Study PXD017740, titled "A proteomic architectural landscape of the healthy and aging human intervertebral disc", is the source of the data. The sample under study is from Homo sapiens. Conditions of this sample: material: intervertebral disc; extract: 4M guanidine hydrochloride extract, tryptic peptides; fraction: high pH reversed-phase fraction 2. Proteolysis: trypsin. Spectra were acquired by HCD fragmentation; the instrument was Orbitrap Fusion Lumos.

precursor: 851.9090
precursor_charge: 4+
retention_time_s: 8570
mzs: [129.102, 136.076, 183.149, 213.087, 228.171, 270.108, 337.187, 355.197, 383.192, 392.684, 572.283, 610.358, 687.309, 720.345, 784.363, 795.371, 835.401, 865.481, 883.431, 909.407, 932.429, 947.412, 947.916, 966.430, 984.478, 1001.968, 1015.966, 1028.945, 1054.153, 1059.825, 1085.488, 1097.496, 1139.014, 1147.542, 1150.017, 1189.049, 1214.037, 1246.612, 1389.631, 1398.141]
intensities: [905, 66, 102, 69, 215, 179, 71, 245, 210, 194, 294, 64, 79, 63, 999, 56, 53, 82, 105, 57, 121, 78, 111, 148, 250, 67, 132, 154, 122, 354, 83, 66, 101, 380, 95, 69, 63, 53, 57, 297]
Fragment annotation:
- y4, 572.283
- y5 +D, 687.309
- y6 +P, 784.363
- y6++, 392.684
- y7 +V, 883.431
- y8 +T, 984.478
- y9 +Y, 1147.542
- y10 +V, 1246.612
- y15++, 947.412
- y16++ +Y, 1028.945
- y17++ +L, 1085.488
- y19++ +EQ, 1214.037
- y23++, 1398.141
- y23+++, 932.429
- y27+++, 1059.825
- b2 +KV, 228.171
- b6, 610.358
- b9 +PSA, 865.481
- b19+++, 720.345
- y23-NH3++, 1389.631
- int(PD), 213.087
- int(PDG), 270.108
- int(GLPS), 355.197
- int(PDGL), 383.192
- imm. Y, 136.076
- y15++ iso1, 947.916
Best match: KVPDGLPSALEQLYMEHNNVYTVPDSYFR with a sodium ion in place of a proton (+21.982 Da); the site is not settled - good
Protein match: Fibromodulin (FMOD, Q06828) | Species: Homo sapiens | Precursor neutral mass: 3403.607 Da